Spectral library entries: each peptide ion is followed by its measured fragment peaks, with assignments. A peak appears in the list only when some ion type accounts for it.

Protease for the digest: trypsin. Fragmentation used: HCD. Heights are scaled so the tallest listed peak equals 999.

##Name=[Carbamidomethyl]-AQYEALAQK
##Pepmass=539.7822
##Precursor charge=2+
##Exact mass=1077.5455
m/z 101.071 intensiteit 999 [a1]
m/z 86.096 intensiteit 217 [immonium L/I]
m/z 129.102 intensiteit 200 [y1-H2O]
m/z 84.081 intensiteit 172 [immonium K-NH3]
m/z 257.124 intensiteit 151 [b2]
m/z 136.075 intensiteit 137 [immonium Y]
m/z 84.044 intensiteit 104 [immonium E-H2O]
m/z 130.086 intensiteit 97 [y1-NH3]
m/z 147.112 intensiteit 96 [y1]
m/z 346.207 intensiteit 81 [y3]
m/z 258.145 intensiteit 69 [y2-NH3]
m/z 530.328 intensiteit 63 [y5]
m/z 364.149 intensiteit 50 [int YEA]
m/z 200.102 intensiteit 48 [int AQ]
m/z 822.434 intensiteit 45 [y7]
m/z 257.161 intensiteit 40 [y2-H2O]
m/z 659.377 intensiteit 38 [y6]
m/z 275.171 intensiteit 38 [y2]
m/z 293.112 intensiteit 37 [int YE]
m/z 459.288 intensiteit 31 [y4]
m/z 102.055 intensiteit 27 [immonium E]
m/z 185.128 intensiteit 27 [int AL]
m/z 157.133 intensiteit 25 [int AL-CO]
m/z 129.066 intensiteit 22 [b1]
Estimated probability: 0.90